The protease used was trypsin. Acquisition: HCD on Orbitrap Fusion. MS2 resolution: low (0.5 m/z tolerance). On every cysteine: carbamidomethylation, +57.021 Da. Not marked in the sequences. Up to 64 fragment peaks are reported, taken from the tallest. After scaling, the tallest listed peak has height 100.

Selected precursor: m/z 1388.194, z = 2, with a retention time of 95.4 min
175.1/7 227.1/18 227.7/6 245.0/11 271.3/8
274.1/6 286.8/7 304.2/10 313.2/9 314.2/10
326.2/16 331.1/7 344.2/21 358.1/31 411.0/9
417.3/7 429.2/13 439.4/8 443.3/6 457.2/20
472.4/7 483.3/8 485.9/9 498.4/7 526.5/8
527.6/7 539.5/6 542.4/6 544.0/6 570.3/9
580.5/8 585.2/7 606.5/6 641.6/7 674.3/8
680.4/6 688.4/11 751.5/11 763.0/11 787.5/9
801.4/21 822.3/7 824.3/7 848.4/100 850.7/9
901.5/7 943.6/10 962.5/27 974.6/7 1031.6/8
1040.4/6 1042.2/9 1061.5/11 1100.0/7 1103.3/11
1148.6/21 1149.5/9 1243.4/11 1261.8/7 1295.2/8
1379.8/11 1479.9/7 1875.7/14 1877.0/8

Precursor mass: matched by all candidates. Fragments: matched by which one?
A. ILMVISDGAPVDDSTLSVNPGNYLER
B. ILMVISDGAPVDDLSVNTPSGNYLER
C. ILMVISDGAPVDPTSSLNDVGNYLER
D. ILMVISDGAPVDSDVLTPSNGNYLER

A - ILMVISDGAPVDDSTLSVNPGNYLER.

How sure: confident, 99%
Ions assigned:
  848.4 y7
  358.1 b3
  962.5 y8
  801.4 a8
  1148.6 y10
  457.2 b4
  227.1 b2
  1875.7 y17
  429.2 a4
  1061.5 y9
  751.5 y6
  304.2 y2
  1149.5 y10 iso1
  570.3 b5
  580.5 y4
  439.4 b4-H2O
  1261.8 y11
  175.1 y1
  417.3 y3
  542.4 a5